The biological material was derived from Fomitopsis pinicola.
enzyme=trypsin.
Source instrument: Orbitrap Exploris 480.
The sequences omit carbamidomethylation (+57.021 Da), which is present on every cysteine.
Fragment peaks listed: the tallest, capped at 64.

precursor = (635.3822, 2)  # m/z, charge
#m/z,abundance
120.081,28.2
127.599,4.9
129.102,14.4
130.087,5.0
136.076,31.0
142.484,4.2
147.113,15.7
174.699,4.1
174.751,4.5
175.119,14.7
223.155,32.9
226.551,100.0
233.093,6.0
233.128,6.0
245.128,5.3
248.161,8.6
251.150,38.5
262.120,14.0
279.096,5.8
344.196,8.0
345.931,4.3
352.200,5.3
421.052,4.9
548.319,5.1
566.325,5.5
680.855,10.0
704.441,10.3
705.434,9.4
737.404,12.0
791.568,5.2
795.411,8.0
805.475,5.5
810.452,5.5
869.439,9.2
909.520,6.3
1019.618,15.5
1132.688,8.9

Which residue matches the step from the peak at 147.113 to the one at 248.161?
They sit 101.048 apart, and that matches threonine (T) (residue mass 101.048).

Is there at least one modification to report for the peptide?
No.

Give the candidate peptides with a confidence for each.
1) HLTLTPFVLTK (prob. 99%)

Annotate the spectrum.
251.15 (b2+); 223.16 (a2+); 120.08 (immonium F); 147.11 (y1+); 1019.62 (y9+); 129.10 (y1-H2O+); 704.44 (y6+); 1132.69 (y10+); 248.16 (y2+); 344.20 (int PFV); 909.52 (b8+); 566.33 (b5+); 810.45 (b7+); 805.48 (y7+); 245.13 (int PF); 352.20 (b3+); 548.32 (b5-H2O+); 130.09 (y1-NH3+)

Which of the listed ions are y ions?
y1, y2, y6, y7, y9 and y10.